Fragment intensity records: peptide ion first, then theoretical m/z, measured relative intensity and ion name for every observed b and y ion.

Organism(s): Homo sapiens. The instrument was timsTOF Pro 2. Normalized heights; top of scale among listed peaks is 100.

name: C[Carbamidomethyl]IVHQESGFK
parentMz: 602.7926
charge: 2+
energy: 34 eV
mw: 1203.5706
Peak | mass/charge | int | label
1 | 274.122 | 10.2 | b2
2 | 294.181 | 37.7 | y2
3 | 351.203 | 57.1 | y3
4 | 373.190 | 53.1 | b3
5 | 438.235 | 87.7 | y4
6 | 510.249 | 28.6 | b4
7 | 567.277 | 26.5 | y5
8 | 638.308 | 12.2 | b5
9 | 695.336 | 47.9 | y6
10 | 767.350 | 13.3 | b6
11 | 832.395 | 100.0 | y7
12 | 911.404 | 35.7 | b8
13 | 931.463 | 57.1 | y8
14 | 1058.472 | 10.2 | b9

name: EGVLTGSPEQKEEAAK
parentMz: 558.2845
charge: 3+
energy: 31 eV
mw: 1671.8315
Peak | mass/charge | int | label
1 | 289.187 | 34.1 | y3
2 | 418.230 | 40.9 | y4
3 | 515.264 | 73.9 | y9^2+
4 | 547.272 | 13.6 | y5
5 | 558.780 | 52.3 | y10^2+
6 | 587.291 | 76.1 | y11^2+
7 | 637.815 | 63.6 | y12^2+
8 | 675.367 | 56.8 | y6
9 | 694.357 | 100.0 | y13^2+
10 | 803.426 | 67.0 | y7
11 | 932.468 | 26.1 | y8
12 | 1029.521 | 68.2 | y9
13 | 1274.622 | 46.6 | y12

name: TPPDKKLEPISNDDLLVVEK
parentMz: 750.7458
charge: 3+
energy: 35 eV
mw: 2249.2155
Peak | mass/charge | int | label
1 | 270.145 | 68.6 | b5^2+
2 | 375.224 | 12.4 | y3
3 | 411.187 | 34.8 | b4
4 | 455.256 | 87.6 | b8^2+
5 | 474.292 | 23.6 | y4
6 | 503.782 | 16.9 | b9^2+
7 | 560.324 | 52.8 | b10^2+
8 | 587.376 | 28.1 | y5
9 | 660.862 | 44.9 | b12^2+
10 | 671.367 | 39.3 | y12^2+
11 | 700.460 | 87.6 | y6
12 | 718.375 | 29.2 | b13^2+
13 | 888.973 | 31.5 | b16^2+
14 | 909.504 | 25.9 | b8
15 | 920.525 | 36.0 | y16^2+
16 | 930.514 | 33.7 | y8
17 | 978.038 | 70.8 | y17^2+
18 | 988.041 | 50.6 | b18^2+
19 | 1026.565 | 24.7 | y18^2+
20 | 1075.091 | 100.0 | y19^2+
21 | 1131.589 | 32.6 | y10
22 | 1206.673 | 65.2 | b11
23 | 1341.726 | 47.2 | y12
24 | 1470.769 | 13.5 | y13

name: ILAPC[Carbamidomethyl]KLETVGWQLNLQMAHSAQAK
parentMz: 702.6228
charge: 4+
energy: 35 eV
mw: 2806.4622
Peak | mass/charge | int | label
1 | 227.175 | 86.4 | b2
2 | 342.199 | 91.5 | b6^2+
3 | 356.690 | 93.2 | y7^2+
4 | 417.246 | 71.2 | y4
5 | 463.262 | 100.0 | b8^2+
6 | 486.240 | 35.6 | y9^2+
7 | 504.278 | 88.1 | y5
8 | 542.782 | 74.6 | y10^2+
9 | 599.803 | 49.1 | y11^2+
10 | 641.337 | 89.8 | y6
11 | 656.346 | 66.1 | y12^2+
12 | 712.374 | 23.7 | y7
13 | 720.375 | 89.8 | y13^2+
14 | 796.475 | 89.8 | b7
15 | 813.414 | 88.1 | y14^2+
16 | 841.925 | 57.6 | y15^2+
17 | 843.414 | 62.7 | y8
18 | 891.459 | 40.7 | y16^2+
19 | 971.473 | 57.6 | y9
20 | 1063.047 | 79.6 | y19^2+
21 | 1084.557 | 16.9 | y10
22 | 1125.634 | 42.4 | b10
23 | 1182.655 | 59.3 | b11
24 | 1198.600 | 64.4 | y11
25 | 1207.109 | 35.6 | y21^2+
26 | 1311.684 | 18.6 | y12

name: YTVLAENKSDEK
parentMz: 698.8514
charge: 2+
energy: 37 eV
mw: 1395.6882
Peak | mass/charge | int | label
1 | 606.309 | 45.0 | y5
2 | 720.352 | 95.0 | y6
3 | 849.395 | 41.7 | y7
4 | 1033.516 | 100.0 | y9
5 | 1132.584 | 38.3 | y10